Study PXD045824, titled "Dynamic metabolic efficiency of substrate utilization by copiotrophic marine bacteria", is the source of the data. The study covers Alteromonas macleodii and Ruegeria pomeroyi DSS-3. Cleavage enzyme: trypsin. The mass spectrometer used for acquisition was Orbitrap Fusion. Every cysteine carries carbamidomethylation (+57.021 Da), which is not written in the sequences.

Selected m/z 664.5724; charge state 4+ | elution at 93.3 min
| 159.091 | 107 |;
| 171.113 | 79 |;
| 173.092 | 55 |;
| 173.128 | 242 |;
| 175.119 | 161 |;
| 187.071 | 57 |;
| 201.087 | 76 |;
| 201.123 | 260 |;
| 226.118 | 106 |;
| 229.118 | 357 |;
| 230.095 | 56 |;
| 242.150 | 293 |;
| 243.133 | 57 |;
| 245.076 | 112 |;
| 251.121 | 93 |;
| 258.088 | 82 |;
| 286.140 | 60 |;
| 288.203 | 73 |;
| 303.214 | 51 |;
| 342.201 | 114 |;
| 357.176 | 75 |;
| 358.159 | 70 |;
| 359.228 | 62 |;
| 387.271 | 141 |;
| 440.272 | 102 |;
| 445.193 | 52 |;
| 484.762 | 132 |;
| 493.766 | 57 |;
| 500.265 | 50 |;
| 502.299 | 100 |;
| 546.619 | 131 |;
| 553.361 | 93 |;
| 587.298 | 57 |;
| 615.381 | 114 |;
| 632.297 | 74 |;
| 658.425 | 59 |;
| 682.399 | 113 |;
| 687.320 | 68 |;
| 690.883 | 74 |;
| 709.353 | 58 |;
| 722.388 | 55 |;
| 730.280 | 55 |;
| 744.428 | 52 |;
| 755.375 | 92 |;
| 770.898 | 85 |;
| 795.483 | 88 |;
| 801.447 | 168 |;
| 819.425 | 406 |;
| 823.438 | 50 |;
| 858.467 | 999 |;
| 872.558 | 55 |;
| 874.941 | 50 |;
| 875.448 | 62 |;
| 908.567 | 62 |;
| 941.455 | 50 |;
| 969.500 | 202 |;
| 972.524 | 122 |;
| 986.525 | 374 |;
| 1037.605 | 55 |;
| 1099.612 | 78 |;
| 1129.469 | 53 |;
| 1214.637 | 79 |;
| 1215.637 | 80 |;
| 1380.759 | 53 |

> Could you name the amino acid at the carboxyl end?
Lysine, written K.

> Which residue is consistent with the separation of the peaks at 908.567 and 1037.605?
Gap: 129.038 | Match: glutamate (E) | Residue mass: 129.043

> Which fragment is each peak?
303.214: y2 +RK
440.272: y3 +H
553.361: y4 +I
682.399: y5 +E
795.483: y6 +L
908.567: y7 +L
1037.605: y8 +E
1380.759: y11 +SQQ
690.883: y11^2
770.898: y12^2 +C
819.425: y13^2 +P
546.619: y13^3
201.123: b2 +SL
445.193: b4 +DE
687.320: b6 +LE
874.941: y14-H2O^2
173.128: a2
358.159: internal-LDE
730.280: internal-PCSQQE
875.448: y14-H2O^2 13C

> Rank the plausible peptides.
SLDELEMAEPCSQQELLEIHRK
Estimated probability: 99%

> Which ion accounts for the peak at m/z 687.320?
mz=687.320; ion=b6; description=the first 6 residues (SLDELE), charge 1+

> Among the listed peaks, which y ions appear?
y2, y3, y4, y5, y6, y7, y8, y11, y12 and y13.